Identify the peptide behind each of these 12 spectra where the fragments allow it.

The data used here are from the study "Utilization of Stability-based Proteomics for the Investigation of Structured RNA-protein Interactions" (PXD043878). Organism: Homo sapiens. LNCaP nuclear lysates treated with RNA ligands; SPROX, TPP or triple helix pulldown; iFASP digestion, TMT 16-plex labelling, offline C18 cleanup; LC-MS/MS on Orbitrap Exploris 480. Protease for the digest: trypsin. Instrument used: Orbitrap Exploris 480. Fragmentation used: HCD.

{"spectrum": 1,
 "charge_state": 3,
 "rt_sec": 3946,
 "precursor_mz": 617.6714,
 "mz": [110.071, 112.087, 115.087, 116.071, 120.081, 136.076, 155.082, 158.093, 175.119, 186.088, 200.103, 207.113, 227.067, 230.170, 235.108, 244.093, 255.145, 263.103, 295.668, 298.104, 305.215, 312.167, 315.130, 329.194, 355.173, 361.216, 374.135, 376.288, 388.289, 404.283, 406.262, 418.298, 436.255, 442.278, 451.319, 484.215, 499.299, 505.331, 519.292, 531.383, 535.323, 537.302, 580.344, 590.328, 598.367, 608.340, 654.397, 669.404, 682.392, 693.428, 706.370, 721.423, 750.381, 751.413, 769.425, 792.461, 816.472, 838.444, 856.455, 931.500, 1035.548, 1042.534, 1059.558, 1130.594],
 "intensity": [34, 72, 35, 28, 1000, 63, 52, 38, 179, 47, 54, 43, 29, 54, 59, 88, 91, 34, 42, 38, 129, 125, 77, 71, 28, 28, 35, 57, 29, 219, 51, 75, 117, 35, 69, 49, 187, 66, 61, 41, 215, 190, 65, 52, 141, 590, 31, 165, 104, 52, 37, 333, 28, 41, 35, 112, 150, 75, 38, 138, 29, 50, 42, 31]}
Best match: [TMTpro]-MTALAQDFAVGLGPR
Certainty: high, 99%
Calculated monoisotopic mass: 1850.0045 Da; Backbone bonds with an ion: 13 of 14; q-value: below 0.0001; Residues the ladder does not order: G13-P14
What each peak is: 175.119 is y1, 329.194 is y3, 442.278 is y4, 499.299 is y5, 598.367 is y6, 669.404 is y7, 816.472 is y8, 931.500 is y9, 1059.558 is y10, 1130.594 is y11, 436.255 is b1, 537.302 is b2, 608.340 is b3, 721.423 is b4, 792.461 is b5, 1035.548 is b7, 158.093 is y1-17, 255.145 is y2-17, 312.167 is y3-17, 1042.534 is y10-17, 519.292 is b2-18, 590.328 is b3-18, 580.344 is a3, 693.428 is a4, 155.082 is int GP, 200.103 is int AQ, 235.108 is int DF-28, 244.093 is int QD, 263.103 is int DF, 315.130 is int AQD, 112.087 is immonium R-17, 120.081 is immonium F, 305.215 is tag ion

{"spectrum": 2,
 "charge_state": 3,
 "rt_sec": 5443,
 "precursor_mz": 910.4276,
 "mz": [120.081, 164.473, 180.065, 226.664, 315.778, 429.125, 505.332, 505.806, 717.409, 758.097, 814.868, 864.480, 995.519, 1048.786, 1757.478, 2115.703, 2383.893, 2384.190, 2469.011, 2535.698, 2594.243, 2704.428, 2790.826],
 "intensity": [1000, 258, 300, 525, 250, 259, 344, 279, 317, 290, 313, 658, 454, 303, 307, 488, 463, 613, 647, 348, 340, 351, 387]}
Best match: [TMTpro]-LSPDFMIGEEDDDLM[Oxidation]DVALIGN
Certainty: low, 60%
What each peak is: 505.332 is b2, 717.409 is b4, 864.480 is b5, 995.519 is b6, 120.081 is immonium F

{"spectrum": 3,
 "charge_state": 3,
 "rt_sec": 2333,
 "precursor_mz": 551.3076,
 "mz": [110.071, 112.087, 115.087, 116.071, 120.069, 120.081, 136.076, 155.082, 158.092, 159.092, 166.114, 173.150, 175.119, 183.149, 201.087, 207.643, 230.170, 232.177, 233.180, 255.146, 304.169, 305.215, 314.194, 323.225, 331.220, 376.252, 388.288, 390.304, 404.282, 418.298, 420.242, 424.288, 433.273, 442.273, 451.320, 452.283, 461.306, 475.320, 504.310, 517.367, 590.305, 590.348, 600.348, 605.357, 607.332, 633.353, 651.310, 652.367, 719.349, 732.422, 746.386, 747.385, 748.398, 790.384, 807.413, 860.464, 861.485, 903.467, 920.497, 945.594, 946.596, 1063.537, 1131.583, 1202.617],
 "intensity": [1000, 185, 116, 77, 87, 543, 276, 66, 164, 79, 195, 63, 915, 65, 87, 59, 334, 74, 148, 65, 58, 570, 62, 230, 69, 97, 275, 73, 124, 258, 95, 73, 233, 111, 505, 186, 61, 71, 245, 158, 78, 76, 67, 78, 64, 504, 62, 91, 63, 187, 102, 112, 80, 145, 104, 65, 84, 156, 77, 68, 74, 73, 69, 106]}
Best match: [TMTpro]-QAEVLAEFERR
Certainty: high, 99%
Calculated monoisotopic mass: 1650.9014 Da; Backbone bonds with an ion: 8 of 10; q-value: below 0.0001; Residues the ladder does not order: A6-E7, F8-E9
What each peak is: 175.119 is y1, 331.220 is y2, 166.114 is y2^2+, 607.332 is y4, 304.169 is y4^2+, 807.413 is y6, 920.497 is y7, 433.273 is b1, 504.310 is b2, 633.353 is b3, 732.422 is b4, 158.092 is y1-17, 314.194 is y2-17, 590.305 is y4-17, 719.349 is y5-17, 790.384 is y6-17, 903.467 is y7-17, 1131.583 is y9-17, 1202.617 is y10-17, 605.357 is a3, 112.087 is immonium R-17, 120.081 is immonium F, 305.215 is tag ion

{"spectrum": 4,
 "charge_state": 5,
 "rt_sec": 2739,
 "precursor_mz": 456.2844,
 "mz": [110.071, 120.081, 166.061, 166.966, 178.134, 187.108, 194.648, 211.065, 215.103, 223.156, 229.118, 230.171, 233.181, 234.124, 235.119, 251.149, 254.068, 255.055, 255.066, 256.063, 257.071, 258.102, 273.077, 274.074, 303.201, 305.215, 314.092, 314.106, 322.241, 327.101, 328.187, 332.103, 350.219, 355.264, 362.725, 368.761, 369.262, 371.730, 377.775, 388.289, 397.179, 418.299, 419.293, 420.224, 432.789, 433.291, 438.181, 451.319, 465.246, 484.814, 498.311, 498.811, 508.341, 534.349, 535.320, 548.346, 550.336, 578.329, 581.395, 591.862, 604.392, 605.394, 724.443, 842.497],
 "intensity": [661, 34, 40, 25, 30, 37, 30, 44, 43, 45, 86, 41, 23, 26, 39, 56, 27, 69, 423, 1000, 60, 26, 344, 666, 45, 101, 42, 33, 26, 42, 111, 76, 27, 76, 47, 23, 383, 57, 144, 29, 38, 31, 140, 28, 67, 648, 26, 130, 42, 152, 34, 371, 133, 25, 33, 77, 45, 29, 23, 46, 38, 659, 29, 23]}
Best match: [TMTpro]-K[TMTpro]QMVIDVLHPGK[TMTpro]
Certainty: high, 99%
Calculated monoisotopic mass: 2276.3860 Da; Backbone bonds with an ion: 9 of 11; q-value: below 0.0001; Residues the ladder does not order: D6-L8
What each peak is: 451.319 is y1, 508.341 is y2, 605.394 is y3, 303.201 is y3^2+, 371.730 is y4^2+, 535.320 is y7^2+, 591.862 is y8^2+, 369.262 is b1^2+, 433.291 is b2^2+, 498.811 is b3^2+, 548.346 is b4^2+, 724.443 is y4-18, 187.108 is int DV-28, 215.103 is int DV, 223.156 is int LH-28, 229.118 is int ID, 235.119 is int HP, 251.149 is int LH, 328.187 is int VID, 350.219 is int VLH, 465.246 is int DVLH, 110.071 is immonium H, 305.215 is tag ion

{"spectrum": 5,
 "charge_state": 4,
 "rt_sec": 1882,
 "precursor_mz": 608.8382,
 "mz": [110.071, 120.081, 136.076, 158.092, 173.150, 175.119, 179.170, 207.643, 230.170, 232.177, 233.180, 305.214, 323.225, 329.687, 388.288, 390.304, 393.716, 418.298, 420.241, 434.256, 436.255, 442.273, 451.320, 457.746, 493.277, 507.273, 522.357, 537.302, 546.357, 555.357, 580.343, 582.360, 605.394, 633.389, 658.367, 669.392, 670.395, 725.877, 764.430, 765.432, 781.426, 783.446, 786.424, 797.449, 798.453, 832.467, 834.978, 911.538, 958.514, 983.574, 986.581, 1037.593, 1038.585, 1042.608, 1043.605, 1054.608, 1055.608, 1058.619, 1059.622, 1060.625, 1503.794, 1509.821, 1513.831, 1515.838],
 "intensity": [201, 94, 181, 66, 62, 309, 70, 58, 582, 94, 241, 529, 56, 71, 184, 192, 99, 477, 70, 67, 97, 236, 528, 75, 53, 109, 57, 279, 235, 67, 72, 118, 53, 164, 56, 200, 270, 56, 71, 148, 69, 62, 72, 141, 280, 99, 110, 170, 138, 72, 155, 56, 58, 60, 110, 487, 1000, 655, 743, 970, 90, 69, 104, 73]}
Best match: [TMTpro]-HLCQQLQAEQAAAEK[TMTpro]R
Certainty: fairly high, 90%
Calculated monoisotopic mass: 2431.3251 Da; Backbone bonds with an ion: 6 of 15; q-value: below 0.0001; Residues the ladder does not order: L6-K15
What each peak is: 175.119 is y1, 442.273 is b1, 555.357 is b2, 658.367 is b3, 329.687 is b3^2+, 786.424 is b4, 393.716 is b4^2+, 457.746 is b5^2+, 158.092 is y1-17, 1059.622 is y7-18, 633.389 is int AEK[TMTpro], 110.071 is immonium H, 305.214 is tag ion, 1060.625 is y7-18 isotope

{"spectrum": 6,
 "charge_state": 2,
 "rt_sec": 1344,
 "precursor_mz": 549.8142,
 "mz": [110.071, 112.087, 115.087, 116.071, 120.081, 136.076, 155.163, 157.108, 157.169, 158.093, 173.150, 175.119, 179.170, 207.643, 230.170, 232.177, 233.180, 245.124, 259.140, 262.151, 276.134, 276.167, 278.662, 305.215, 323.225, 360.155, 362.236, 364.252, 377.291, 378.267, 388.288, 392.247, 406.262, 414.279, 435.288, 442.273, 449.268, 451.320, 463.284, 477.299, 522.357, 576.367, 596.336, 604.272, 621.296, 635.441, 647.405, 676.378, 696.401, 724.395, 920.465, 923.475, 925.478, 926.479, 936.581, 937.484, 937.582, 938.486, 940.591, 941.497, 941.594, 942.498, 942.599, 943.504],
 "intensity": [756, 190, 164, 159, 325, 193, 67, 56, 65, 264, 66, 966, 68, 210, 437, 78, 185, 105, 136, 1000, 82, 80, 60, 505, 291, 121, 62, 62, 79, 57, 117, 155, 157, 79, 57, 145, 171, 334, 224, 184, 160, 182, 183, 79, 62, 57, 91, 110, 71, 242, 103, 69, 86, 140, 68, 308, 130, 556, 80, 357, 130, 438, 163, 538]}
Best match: [TMTpro]-GSFQVTR
Certainty: high, 98%
Calculated monoisotopic mass: 1097.6154 Da; Backbone bonds with an ion: 6 of 6; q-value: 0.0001; Residues the ladder does not order: none
What each peak is: 175.119 is y1, 276.167 is y2, 362.236 is b1, 449.268 is b2, 596.336 is b3, 724.395 is b4, 157.108 is y1-18, 158.093 is y1-17, 259.140 is y2-17, 696.401 is a4, 112.087 is immonium R-17, 120.081 is immonium F, 305.215 is tag ion

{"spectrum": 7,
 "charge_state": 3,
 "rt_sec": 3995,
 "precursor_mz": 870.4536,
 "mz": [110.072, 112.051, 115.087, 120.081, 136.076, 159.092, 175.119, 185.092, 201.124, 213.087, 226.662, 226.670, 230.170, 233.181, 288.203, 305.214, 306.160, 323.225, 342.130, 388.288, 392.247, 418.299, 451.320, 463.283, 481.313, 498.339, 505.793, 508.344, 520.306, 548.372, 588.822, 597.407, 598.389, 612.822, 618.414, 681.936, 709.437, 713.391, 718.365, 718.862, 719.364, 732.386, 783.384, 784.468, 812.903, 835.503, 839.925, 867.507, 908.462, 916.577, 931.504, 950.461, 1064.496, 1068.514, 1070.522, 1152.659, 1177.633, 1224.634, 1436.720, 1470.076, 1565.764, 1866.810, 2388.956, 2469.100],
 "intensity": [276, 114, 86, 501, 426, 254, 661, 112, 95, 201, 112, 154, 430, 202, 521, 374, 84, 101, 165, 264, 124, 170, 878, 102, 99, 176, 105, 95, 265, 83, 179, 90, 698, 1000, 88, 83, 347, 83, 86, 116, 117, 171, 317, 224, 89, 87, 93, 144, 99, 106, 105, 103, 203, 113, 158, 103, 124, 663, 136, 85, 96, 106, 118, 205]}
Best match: [TMTpro]-MREFGIADPDEIM[Oxidation]WFK[TMTpro]
Certainty: fairly high, 90%
Calculated monoisotopic mass: 2608.3315 Da; Backbone bonds with an ion: 7 of 15; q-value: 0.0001; Residues the ladder does not order: M1-D8, P9-D10
What each peak is: 451.320 is y1, 598.389 is y2, 784.468 is y3, 931.504 is y4, 1224.634 is b8, 612.822 is b8^2+, 1436.720 is b10, 718.862 is b10^2+, 1565.764 is b11, 783.384 is b11^2+, 839.925 is b12^2+, 867.507 is y4-64, 908.462 is b5-17, 342.130 is int PDE, 120.081 is immonium F, 159.092 is immonium W, 305.214 is tag ion, 719.364 is b10^2+ isotope

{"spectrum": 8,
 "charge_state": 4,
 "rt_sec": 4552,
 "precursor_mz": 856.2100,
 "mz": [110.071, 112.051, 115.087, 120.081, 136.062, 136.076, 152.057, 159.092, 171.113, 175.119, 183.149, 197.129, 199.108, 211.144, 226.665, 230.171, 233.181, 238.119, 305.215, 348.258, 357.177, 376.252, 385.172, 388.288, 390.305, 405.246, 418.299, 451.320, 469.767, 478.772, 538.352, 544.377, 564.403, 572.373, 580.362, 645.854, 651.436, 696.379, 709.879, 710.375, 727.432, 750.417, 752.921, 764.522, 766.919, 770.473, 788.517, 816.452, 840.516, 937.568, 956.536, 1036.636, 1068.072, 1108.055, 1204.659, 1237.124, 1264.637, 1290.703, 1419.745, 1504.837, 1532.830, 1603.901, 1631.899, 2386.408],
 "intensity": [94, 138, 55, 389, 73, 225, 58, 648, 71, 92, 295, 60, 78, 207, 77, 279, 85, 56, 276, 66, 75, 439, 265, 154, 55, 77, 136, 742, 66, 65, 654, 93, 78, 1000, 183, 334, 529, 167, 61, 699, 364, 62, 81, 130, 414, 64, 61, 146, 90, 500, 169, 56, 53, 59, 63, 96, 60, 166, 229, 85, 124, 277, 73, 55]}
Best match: [TMTpro]-APVPTGEVYFADSFDRGTLSGWILSK[TMTpro]
Certainty: fairly high, 90%
Calculated monoisotopic mass: 3420.8215 Da; Backbone bonds with an ion: 9 of 25; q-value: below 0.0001; Residues the ladder does not order: P2-V3, P4-T5, G6-E7, V8-T18, L19-W22
What each peak is: 451.320 is y1, 538.352 is y2, 651.436 is y3, 764.522 is y4, 376.252 is b1, 572.373 is b3, 770.473 is b5, 956.536 is b7, 1108.055 is b18^2+, 348.258 is a1, 544.377 is a3, 171.113 is int PT-28, 197.129 is int PV, 199.108 is int PT, 385.172 is int PTGE, 120.081 is immonium F, 136.076 is immonium Y, 159.092 is immonium W, 305.215 is tag ion

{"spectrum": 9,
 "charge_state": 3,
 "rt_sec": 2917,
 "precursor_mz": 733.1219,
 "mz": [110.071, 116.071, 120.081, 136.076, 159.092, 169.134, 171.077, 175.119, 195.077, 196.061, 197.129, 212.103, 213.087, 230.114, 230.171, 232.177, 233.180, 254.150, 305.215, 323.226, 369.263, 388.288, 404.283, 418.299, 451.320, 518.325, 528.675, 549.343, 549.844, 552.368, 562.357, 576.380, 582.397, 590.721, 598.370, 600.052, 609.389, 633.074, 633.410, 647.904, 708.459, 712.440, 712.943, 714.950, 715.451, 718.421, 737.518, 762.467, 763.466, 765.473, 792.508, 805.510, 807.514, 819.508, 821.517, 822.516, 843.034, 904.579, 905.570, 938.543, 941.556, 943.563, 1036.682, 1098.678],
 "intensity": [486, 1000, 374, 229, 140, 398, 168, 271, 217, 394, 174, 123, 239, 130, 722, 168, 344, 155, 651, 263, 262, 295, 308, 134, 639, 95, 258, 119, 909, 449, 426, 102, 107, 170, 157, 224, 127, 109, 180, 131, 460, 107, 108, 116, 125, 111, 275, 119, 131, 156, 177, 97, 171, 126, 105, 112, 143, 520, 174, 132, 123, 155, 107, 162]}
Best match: [TMTpro]-K[TMTpro]WIK[TMTpro]DTIVANP
Certainty: high, 99%
Calculated monoisotopic mass: 2196.3452 Da; Backbone bonds with an ion: 6 of 10; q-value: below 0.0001; Residues the ladder does not order: W2-I3, K4-D5, I7-A9
What each peak is: 116.071 is y1, 230.114 is y2, 737.518 is b1, 369.263 is b1^2+, 1036.682 is b3, 792.508 is b5^2+, 843.034 is b6^2+, 212.103 is y2-18, 213.087 is y2-17, 159.092 is immonium W, 305.215 is tag ion

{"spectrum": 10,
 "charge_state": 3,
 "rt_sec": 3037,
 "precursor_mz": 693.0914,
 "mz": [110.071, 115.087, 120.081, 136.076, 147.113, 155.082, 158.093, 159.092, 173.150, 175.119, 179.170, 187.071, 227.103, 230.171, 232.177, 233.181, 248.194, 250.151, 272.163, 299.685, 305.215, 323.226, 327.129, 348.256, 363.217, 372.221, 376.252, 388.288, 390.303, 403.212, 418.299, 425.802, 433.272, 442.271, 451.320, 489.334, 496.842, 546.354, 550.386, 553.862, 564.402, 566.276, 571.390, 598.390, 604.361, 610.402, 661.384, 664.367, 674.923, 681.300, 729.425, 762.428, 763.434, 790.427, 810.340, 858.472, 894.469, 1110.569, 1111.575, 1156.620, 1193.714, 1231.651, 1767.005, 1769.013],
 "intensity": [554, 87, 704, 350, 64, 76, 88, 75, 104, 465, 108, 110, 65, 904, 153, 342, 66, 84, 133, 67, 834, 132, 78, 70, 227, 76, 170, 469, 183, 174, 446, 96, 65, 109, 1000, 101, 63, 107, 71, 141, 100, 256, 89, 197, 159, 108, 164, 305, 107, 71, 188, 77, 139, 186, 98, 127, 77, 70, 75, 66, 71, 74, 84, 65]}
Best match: [TMTpro]-LK[TMTpro]AANLEMFK[TMTpro]
Certainty: high, 99%
Calculated monoisotopic mass: 2076.2587 Da; Backbone bonds with an ion: 9 of 9; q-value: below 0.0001; Residues the ladder does not order: none
What each peak is: 451.320 is y1, 598.390 is y2, 729.425 is y3, 858.472 is y4, 1156.620 is y7, 418.299 is b1, 425.802 is b2^2+, 496.842 is b4^2+, 553.862 is b5^2+, 610.402 is b6^2+, 674.923 is b7^2+, 390.303 is a1, 120.081 is immonium F, 305.215 is tag ion

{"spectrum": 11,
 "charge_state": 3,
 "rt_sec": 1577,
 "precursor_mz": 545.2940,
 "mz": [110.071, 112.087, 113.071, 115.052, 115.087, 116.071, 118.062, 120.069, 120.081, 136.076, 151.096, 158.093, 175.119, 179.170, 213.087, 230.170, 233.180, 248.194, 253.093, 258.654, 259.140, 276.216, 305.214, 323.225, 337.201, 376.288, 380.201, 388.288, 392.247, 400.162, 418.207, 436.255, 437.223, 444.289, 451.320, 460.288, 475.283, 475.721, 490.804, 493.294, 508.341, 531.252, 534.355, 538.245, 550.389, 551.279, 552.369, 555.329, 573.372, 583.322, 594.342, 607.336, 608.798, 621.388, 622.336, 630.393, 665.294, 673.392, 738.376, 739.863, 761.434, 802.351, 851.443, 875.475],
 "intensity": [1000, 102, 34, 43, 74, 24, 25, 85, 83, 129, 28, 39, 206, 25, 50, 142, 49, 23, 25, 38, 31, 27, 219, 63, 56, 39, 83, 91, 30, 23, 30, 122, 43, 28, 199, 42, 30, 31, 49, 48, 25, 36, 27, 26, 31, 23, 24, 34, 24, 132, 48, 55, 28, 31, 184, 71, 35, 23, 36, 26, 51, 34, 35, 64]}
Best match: [TMTpro]-STEHNMGLALTR
Certainty: high, 99%
Calculated monoisotopic mass: 1632.8578 Da; Backbone bonds with an ion: 9 of 11; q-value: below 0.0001; Residues the ladder does not order: A9-T11
What each peak is: 175.119 is y1, 460.288 is y4, 573.372 is y5, 630.393 is y6, 761.434 is y7, 875.475 is y8, 392.247 is b1, 493.294 is b2, 622.336 is b3, 380.201 is b4^2+, 437.223 is b5^2+, 531.252 is b7^2+, 158.093 is y1-17, 259.140 is y2-17, 475.283 is b2-18, 594.342 is a3, 110.071 is immonium H, 112.087 is immonium R-17, 305.214 is tag ion

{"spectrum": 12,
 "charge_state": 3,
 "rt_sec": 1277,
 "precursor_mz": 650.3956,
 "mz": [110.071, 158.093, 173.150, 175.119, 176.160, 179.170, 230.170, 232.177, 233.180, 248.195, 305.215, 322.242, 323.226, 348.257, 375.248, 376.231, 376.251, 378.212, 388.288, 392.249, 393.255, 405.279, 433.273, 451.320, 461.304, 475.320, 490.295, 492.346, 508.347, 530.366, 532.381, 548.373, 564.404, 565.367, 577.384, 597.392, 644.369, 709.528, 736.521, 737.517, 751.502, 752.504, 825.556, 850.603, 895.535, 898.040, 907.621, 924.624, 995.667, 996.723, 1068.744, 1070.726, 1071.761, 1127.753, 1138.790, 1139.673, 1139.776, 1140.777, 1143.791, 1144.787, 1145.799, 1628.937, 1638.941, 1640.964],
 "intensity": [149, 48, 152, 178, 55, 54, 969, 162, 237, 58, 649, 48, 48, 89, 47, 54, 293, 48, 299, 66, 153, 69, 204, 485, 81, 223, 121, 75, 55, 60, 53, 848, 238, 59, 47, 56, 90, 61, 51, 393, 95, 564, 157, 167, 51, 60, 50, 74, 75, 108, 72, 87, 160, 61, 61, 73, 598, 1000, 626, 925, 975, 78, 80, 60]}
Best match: [TMTpro]-QGPGPGGPK[TMTpro]GGK[TMTpro]
Certainty: fairly high, 90%
Calculated monoisotopic mass: 1948.1676 Da; Backbone bonds with an ion: 5 of 11; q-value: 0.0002; Residues the ladder does not order: P3-G4, P5-K9
What each peak is: 451.320 is y1, 565.367 is y3, 433.273 is b1, 490.295 is b2, 644.369 is b4, 405.279 is a1, 305.215 is tag ion